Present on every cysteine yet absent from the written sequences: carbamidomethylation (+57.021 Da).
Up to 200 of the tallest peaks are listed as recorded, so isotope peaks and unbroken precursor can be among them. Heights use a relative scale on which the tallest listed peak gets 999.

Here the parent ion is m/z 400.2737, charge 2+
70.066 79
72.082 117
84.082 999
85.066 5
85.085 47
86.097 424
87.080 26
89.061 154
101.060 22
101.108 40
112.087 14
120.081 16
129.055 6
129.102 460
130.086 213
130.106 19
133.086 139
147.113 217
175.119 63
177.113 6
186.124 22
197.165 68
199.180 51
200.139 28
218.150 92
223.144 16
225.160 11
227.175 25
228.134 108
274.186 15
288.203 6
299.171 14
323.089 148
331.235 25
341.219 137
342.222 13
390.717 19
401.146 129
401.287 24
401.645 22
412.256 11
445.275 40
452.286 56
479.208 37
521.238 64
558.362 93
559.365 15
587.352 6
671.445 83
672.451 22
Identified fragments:
147.113 → y1
218.150 → y2
331.235 → y3
445.275 → y4
223.144 → y4++
558.362 → y5
671.445 → y6
129.102 → y1-H2O
130.086 → y1-NH3
200.139 → y2-H2O
225.160 → b2-NH3
452.286 → b4-NH3
101.108 → a1
299.171 → internal NLA
341.219 → internal LIN
412.256 → internal INLA
84.082 → imm. K-NH3
86.097 → imm. L/I
85.085 → imm. K-NH3 13C
130.106 → y1-H2O 13C
342.222 → internal LIN 13C
559.365 → y5 13C
672.451 → y6 13C
Top hit: KLINLAK [high]
Calculated mass: 798.5327 Da
Mass error: +0.2 ppm
Matched intensity: 69%
Backbone bonds with an ion: 6 of 6
Observed mass: 798.533 Da
Residues whose order the peaks leave open: none

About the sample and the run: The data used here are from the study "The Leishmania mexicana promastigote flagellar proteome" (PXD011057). The analysed material came from Leishmania mexicana MHOM/GT/2001/U1103. The sample: run type: fraction series; time: promastigote stage; material: deflagellated cell bodies; extract: detergent-soluble (1% octylglucoside supernatant); fraction: gel slice 3. Peptides were produced with trypsin as the protease. Measurements were performed with Q Exactive as the instrument.